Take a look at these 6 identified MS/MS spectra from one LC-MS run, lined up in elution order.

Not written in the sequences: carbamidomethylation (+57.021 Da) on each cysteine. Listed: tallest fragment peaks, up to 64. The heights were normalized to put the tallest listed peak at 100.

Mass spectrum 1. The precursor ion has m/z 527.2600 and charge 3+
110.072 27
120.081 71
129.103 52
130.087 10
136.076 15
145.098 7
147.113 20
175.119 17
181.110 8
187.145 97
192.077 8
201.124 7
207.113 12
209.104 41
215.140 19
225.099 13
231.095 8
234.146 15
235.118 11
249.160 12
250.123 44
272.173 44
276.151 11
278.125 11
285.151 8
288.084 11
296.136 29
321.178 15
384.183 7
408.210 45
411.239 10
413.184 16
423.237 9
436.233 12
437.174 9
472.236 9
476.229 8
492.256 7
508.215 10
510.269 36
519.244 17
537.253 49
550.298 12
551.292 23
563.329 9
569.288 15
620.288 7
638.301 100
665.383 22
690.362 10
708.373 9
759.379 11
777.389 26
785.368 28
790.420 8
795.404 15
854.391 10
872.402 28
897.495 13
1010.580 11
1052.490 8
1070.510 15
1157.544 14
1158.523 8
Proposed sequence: TIAHSPTSFTESSSK
ID confidence: near certain
Calculated mass: 1578.7526 Da
Mass error: +3.5 ppm
Bond coverage: 11 of 14
Protein's organism: Homo sapiens
Neutral mass: 1578.758 Da
Annotation:
y1	147.113
y2	234.146
y3	321.178
y4	408.210
y5	537.253
y6	638.301
y7	785.368
y8	872.402
y10	1070.510
y11	1157.544
b2	215.140
b4	423.237
b5	510.269
b7	708.373
b8	795.404
y1-H2O	129.103
y1-NH3	130.087
y5-H2O	519.244
y6-H2O	620.288
y7-H2O^2	384.183
y8-H2O	854.391
y10-H2O	1052.490
b5-H2O	492.256
b7-H2O	690.362
b8-H2O	777.389
a2	187.145
int. AH-CO	181.110
int. AH	209.104
int. HS	225.099
int. AHS-H2O	278.125
int. AHS	296.136
imm. H	110.072
imm. F	120.081

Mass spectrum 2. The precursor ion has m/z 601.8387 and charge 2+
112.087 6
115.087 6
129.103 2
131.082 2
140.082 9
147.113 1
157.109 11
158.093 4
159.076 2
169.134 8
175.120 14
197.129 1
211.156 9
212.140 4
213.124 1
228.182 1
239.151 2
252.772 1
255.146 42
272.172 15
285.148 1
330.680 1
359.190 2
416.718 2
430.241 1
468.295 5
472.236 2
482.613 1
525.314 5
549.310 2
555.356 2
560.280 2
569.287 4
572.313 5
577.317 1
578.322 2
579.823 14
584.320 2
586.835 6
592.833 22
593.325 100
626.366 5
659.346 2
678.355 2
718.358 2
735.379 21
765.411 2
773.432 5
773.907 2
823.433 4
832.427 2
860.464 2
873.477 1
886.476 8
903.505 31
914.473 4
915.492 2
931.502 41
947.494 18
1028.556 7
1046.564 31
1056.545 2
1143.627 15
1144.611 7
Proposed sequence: RVSSFTGPVPR
ID confidence: near certain
Calculated mass: 1201.6568 Da
Mass error: +5.1 ppm
Bond coverage: 10 of 10
Protein's organism: Homo sapiens
Neutral mass: 1201.663 Da
Annotation:
y1	175.120
y2	272.172
y4	468.295
y5	525.314
y6	626.366
y7	773.432
y8	860.464
y9	947.494
y10	1046.564
b4	430.241
b5	577.317
b6	678.355
b7	735.379
b8	832.427
b8^2	416.718
b9	931.502
b10	1028.556
y1-H2O	157.109
y1-NH3	158.093
y2-NH3	255.146
b2-NH3	239.151
b5-NH3	560.280
b6-H2O^2	330.680
b7-NH3	718.358
b7-H2O^2	359.190
b9-NH3	914.473
a2	228.182
a9	903.505
precursor-H2O^2	592.833
precursor-NH3^2	593.325
int. TG-CO	131.082
int. TG	159.076
int. PV-CO	169.134
int. PV	197.129
imm. R-NH3	112.087

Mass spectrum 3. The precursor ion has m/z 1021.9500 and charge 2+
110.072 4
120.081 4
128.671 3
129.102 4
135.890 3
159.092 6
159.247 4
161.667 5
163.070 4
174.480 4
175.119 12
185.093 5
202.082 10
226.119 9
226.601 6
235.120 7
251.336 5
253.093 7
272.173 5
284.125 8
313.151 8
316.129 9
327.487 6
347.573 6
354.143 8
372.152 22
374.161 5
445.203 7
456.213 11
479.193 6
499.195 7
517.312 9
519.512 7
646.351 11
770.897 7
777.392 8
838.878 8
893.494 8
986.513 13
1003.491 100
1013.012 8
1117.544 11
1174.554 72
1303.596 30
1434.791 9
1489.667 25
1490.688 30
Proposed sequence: NSSTYWEGNPEMETLQR via the M+1 peak
ID confidence: very likely
Calculated mass: 2040.8847 Da
Bond coverage: 10 of 16
Protein's organism: Homo sapiens
Neutral mass: 2041.885 Da (M+1 peak)
Annotation:
y1	175.119
y4	517.312
y5	646.351
y6	777.392
y8	1003.491
y9	1117.544
y10	1174.554
y11	1303.596
y12	1489.667
b2	202.082
b4-H2O	372.152
int. WE	316.129
int. YWE	479.193
imm. W	159.092

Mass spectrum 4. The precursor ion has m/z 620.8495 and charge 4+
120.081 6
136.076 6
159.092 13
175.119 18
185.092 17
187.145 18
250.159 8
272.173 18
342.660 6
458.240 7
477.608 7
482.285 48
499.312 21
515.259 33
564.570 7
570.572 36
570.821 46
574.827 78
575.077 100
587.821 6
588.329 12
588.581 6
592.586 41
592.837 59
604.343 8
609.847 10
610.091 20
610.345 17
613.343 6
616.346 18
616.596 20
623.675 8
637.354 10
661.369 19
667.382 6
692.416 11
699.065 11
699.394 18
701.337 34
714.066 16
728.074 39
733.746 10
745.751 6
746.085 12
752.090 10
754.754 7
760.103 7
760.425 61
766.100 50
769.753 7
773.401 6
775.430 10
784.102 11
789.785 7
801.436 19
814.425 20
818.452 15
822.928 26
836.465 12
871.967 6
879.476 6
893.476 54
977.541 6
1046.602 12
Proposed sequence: [+42.0106]-AAPSLLNWRRVSSFTGPVPRAR
ID confidence: very likely
Calculated mass: 2479.3560 Da
Mass error: +5.2 ppm
Bond coverage: 9 of 21
Protein's organism: Homo sapiens
Neutral mass: 2479.369 Da
Annotation:
y1	175.119
y4	499.312
y4^2	250.159
y11^2	587.821
y12^2	637.354
y19^3	733.746
y20^3	766.100
y20^4	574.827
y21^3	789.785
y21^4	592.586
b2	185.092
b10^2	604.343
b16^2	893.476
b18^3	661.369
b20^3	745.751
y4-NH3	482.285
y8-NH3	836.465
precursor-H2O^4	616.346
precursor-NH3^4	616.596
imm. F	120.081
imm. W	159.092
y20^4 13C	575.077
y21^4 13C	592.837
b20^3 13C	746.085

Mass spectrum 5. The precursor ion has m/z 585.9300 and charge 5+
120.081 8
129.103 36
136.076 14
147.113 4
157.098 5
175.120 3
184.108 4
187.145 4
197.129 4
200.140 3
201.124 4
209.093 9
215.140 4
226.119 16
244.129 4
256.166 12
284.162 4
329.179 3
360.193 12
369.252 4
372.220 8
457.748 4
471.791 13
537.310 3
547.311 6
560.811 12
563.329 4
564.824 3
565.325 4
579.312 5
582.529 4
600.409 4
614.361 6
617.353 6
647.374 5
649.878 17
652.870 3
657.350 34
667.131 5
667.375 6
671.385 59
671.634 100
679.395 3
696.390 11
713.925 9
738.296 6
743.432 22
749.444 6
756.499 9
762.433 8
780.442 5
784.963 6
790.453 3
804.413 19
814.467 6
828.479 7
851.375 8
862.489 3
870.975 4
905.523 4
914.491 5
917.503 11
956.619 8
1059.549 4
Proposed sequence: DKPAQIRFSNISAAKAVADAIRTSLGPK
ID confidence: very likely
Calculated mass: 2924.6196 Da
Mass error: -2.0 ppm
Bond coverage: 12 of 27
Protein's organism: Homo sapiens
Neutral mass: 2924.614 Da
Annotation:
y1	147.113
y9^2	471.791
y11^2	564.824
y12^2	614.361
y13^2	649.878
y14^2	713.925
y15^2	749.444
y16^2	784.963
y17^2	828.479
y25^3	862.489
y26^5	537.310
b2	244.129
b10^2	579.312
y1-H2O	129.103
y3-NH3	284.162
b2-H2O	226.119
precursor-NH3^5	582.529
imm. F	120.081
y11^2 13C	565.325

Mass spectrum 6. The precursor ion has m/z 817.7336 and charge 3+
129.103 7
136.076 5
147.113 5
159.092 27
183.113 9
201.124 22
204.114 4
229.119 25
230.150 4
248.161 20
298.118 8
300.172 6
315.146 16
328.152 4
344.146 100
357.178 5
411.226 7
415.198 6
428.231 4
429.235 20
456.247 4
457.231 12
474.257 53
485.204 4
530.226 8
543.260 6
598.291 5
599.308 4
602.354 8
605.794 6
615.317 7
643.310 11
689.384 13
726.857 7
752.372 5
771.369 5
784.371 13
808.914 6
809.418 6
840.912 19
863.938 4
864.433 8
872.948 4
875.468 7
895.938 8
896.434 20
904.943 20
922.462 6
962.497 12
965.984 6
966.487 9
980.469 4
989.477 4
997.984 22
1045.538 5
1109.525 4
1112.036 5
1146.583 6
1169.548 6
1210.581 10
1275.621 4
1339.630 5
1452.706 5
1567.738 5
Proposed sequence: LDDLWQLDLETM[+15.9949]SWSKPETK
ID confidence: near certain
Calculated mass: 2450.1675 Da
Mass error: +4.7 ppm
Bond coverage: 18 of 19
Protein's organism: Homo sapiens
Neutral mass: 2450.179 Da
Annotation:
y1	147.113
y2	248.161
y4	474.257
y5	602.354
y6	689.384
y7	875.468
y8	962.497
y9	1109.525
y10	1210.581
y10^2	605.794
y11	1339.630
y12	1452.706
y12^2	726.857
y13	1567.738
y13^2	784.371
y14^2	840.912
y15^2	904.943
y16^2	997.984
y18^2	1112.036
y19^2	1169.548
b2	229.119
b3	344.146
b4	457.231
b5	643.310
b6	771.369
b16^2	989.477
y1-H2O	129.103
y2-H2O	230.150
y4-H2O	456.247
y7-H2O^2	429.235
y9-CH4SO	1045.538
y10-CH4SO	1146.583
y11-CH4SO	1275.621
y13-CH4SO^2	752.372
y14-CH4SO^2	808.914
y15-CH4SO^2	872.948
y15-H2O^2	895.938
y15-NH3^2	896.434
y16-CH4SO^2	965.984
b16-H2O^2	980.469
a2	201.124
a5	615.317
int. LW	300.172
int. WQ	315.146
int. PET	328.152
int. QLD	357.178
int. DLW	415.198
int. LWQ	428.231
int. DDLW	530.226
int. DLWQ	543.260
imm. W	159.092
y14-CH4SO^2 13C	809.418
y16-CH4SO^2 13C	966.487

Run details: The biological source of the sample is Homo sapiens. The proteins were cleaved with trypsin. Spectra were acquired by HCD fragmentation.